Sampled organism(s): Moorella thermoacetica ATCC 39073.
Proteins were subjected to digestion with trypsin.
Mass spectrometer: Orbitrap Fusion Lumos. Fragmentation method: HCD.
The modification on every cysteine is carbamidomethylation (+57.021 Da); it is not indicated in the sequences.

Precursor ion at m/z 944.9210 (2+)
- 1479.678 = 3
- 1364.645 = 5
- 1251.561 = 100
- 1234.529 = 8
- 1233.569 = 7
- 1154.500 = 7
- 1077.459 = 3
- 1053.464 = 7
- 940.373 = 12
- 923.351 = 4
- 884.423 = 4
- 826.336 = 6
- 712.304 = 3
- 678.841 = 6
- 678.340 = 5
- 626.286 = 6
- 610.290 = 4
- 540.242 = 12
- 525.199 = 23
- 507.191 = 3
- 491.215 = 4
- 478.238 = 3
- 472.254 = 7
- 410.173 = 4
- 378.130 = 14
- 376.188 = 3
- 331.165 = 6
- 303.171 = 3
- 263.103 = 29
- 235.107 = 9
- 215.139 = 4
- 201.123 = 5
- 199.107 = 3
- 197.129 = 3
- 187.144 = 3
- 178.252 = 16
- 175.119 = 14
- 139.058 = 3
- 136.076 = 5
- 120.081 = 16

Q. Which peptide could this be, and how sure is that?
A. FDFDIPTLNNGDSYDR - 99%

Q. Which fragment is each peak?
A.
- 120.081: imm. F
- 136.076: imm. Y
- 175.119: y1
- 187.144: internal TL-CO
- 197.129: internal TL-H2O
- 199.107: internal PT
- 215.139: internal TL
- 235.107: a2
- 263.103: b2
- 376.188: internal FDI
- 378.130: internal DFD
- 410.173: b3
- 491.215: internal DFDI
- 507.191: b4-H2O
- 525.199: b4
- 540.242: y4
- 626.286: y11^2
- 826.336: y7
- 923.351: y8-NH3
- 940.373: y8
- 1053.464: y9
- 1154.500: y10
- 1234.529: y11-NH3
- 1251.561: y11
- 1364.645: y12
- 1479.678: y13

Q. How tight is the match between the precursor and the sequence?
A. With a calculated m/z of 944.9210, the error comes to 0.0 ppm.

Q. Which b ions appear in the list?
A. b2, b3 and b4.

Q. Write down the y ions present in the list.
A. y1, y4, y7, y8, y9, y10, y11, y12 and y13.

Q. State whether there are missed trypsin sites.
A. It has none.